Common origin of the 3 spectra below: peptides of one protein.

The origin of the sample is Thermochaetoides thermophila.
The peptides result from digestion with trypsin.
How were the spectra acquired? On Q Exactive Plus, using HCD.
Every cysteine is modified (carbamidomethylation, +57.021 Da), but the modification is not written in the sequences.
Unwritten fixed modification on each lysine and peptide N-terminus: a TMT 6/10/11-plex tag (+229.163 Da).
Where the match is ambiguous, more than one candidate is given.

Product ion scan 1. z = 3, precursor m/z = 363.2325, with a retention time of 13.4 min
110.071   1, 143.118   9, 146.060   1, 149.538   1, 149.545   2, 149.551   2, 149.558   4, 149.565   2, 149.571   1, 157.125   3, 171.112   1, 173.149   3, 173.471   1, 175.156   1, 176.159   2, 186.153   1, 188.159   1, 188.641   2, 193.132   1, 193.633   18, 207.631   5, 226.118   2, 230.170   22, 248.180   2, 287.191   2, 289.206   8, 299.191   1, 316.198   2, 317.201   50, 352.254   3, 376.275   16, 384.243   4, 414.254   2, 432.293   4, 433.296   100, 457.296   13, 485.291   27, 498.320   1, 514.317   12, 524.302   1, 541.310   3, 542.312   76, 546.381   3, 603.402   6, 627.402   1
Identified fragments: 433.296 -> y2, 542.312 -> b4, 317.201 -> b1, 485.291 -> b3, 230.170 -> intact tag, 376.275 -> y1, 457.296 -> a3, 514.317 -> a4, 143.118 -> GL-CO internal, 289.206 -> a1, 603.402 -> y4, 546.381 -> y3, 188.641 -> y1(2+), 414.254 -> b2, 226.118 -> PAG internal, 171.112 -> GL internal, 524.302 -> b4-H2O
Candidate: SPAGLGK
Conf.: 0.99

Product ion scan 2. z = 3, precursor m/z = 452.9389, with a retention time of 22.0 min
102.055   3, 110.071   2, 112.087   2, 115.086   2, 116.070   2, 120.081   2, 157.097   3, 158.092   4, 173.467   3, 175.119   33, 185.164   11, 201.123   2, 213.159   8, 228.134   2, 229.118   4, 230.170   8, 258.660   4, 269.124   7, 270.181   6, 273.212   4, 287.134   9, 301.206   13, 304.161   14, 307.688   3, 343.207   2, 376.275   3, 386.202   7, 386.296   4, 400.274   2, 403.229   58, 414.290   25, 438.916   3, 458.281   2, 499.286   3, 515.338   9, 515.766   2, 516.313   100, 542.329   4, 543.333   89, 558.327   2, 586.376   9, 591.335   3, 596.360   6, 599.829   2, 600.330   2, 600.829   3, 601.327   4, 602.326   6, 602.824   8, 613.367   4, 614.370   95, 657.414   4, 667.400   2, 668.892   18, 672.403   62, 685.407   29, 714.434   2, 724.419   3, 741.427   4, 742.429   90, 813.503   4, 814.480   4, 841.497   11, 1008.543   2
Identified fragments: 516.313 -> y4, 614.370 -> b4, 742.429 -> b6, 543.333 -> b3, 672.403 -> y6, 403.229 -> y3, 175.119 -> y1, 685.407 -> b5, 414.290 -> b2, 304.161 -> y2, 301.206 -> b1, 841.497 -> b7, 185.164 -> VI-CO internal, 586.376 -> a4, 287.134 -> y2-NH3, 515.338 -> a3, 213.159 -> VI internal, 230.170 -> intact tag, 386.202 -> y3-NH3, 596.360 -> b4-H2O, 270.181 -> GVI internal, 386.296 -> a2, 813.503 -> a7, 657.414 -> a5, 814.480 -> y8, 229.118 -> VE internal, 258.660 -> y4(2+), 273.212 -> a1, 158.092 -> y1-NH3, 157.097 -> GV internal, 499.286 -> y4-NH3, 102.055 -> Imm-E, 724.419 -> b6-H2O, 228.134 -> AGV internal, 714.434 -> a6, 201.123 -> VE-CO internal, 112.087 -> Imm-R-NH3, 667.400 -> b5-H2O
Candidate: ALEAAGVIVER
Conf.: 0.99

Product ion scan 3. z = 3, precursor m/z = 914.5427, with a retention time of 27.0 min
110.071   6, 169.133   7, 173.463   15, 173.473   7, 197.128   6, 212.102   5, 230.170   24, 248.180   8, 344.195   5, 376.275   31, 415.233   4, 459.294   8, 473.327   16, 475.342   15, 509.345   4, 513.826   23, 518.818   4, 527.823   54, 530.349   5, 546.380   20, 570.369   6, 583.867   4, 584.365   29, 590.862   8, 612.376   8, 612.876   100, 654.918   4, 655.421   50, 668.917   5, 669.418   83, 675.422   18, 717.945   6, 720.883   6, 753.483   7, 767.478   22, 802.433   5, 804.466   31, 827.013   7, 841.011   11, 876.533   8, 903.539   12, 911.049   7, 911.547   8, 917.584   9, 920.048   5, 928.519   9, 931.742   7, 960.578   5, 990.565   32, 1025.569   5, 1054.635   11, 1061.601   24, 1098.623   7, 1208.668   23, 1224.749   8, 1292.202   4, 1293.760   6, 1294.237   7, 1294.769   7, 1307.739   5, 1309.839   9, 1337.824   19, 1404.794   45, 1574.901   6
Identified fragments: 612.876 -> b8(2+), 669.418 -> b9(2+), 527.823 -> b6(2+), 1404.794 -> y11, 990.565 -> y7, 376.275 -> y1, 804.466 -> y5, 584.365 -> b7(2+), 230.170 -> intact tag, 1061.601 -> y8, 1208.668 -> y9, 767.478 -> b11(2+), 546.380 -> y3, 1337.824 -> b9, 675.422 -> y4, 475.342 -> y2, 903.539 -> y6, 841.011 -> b12(2+), 1054.635 -> b6, 1309.839 -> a9, 917.584 -> b5, 911.547 -> b14-H2O(2+) isotope, 459.294 -> b5(2+), 1224.749 -> b8, 876.533 -> b13(2+), 169.133 -> PV-CO internal, 911.049 -> b14-H2O(2+), 1098.623 -> b17(2+), 110.071 -> Imm-H, 1574.901 -> y13, 197.128 -> PV internal, 717.945 -> b10(2+), 920.048 -> b14(2+), 960.578 -> b15-H2O(2+), 344.195 -> PVF internal, 1307.739 -> y10, 415.233 -> PVFA internal, 518.818 -> b6-H2O(2+)
Candidate: KAGTTHLGLPVFASVEEAVK
Conf.: 0.99

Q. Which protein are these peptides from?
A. Succinate--CoA ligase [ADP-forming] subunit alpha, mitochondrial (CTHT_0068800, G0SH58, Chaetomium thermophilum).

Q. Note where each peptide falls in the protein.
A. KAGTTHLGLPVFASVEEAVK (78-97), ALEAAGVIVER (305-315), SPAGLGK (316-322).

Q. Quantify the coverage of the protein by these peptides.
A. The sequence coverage is 38 of 334 residues, equal to 11%.